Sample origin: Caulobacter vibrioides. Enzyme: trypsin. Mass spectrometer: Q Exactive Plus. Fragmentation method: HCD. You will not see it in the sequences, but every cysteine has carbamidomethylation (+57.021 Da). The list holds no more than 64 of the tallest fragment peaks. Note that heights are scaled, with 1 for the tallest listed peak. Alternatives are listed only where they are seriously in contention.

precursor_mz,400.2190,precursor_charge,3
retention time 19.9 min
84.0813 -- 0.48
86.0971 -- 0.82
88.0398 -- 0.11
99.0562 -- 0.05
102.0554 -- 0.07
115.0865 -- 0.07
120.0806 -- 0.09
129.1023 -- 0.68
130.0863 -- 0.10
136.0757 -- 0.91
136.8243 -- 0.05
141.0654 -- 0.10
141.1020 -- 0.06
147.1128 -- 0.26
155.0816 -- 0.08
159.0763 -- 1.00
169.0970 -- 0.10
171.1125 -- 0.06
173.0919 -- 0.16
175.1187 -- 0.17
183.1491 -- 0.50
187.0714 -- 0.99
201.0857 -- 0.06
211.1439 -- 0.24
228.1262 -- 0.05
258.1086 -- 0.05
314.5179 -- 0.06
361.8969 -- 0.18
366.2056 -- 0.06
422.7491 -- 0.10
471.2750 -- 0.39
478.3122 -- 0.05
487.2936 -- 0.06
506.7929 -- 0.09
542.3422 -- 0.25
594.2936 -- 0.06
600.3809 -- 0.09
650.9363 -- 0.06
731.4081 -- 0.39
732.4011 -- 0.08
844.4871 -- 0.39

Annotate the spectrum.
y1 147.1128, y6 731.4081, y6^2+ 366.2056, y7 844.4871, y7^2+ 422.7491, y8^2+ 471.2750, y8^3+ 314.5179, y9^2+ 506.7929, b2 187.0714, b3 258.1086, y1-H2O 129.1023, y1-NH3 130.0863, a1 88.0398, a2 159.0763, internal AP-CO 141.1020, internal AP 169.0970, internal PL-CO 183.1491, internal PL 211.1439, immonium K-NH3 84.0813, immonium L/I 86.0971, immonium E 102.0554

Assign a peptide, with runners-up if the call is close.
* DAAPLLERGEK (confidence 0.99)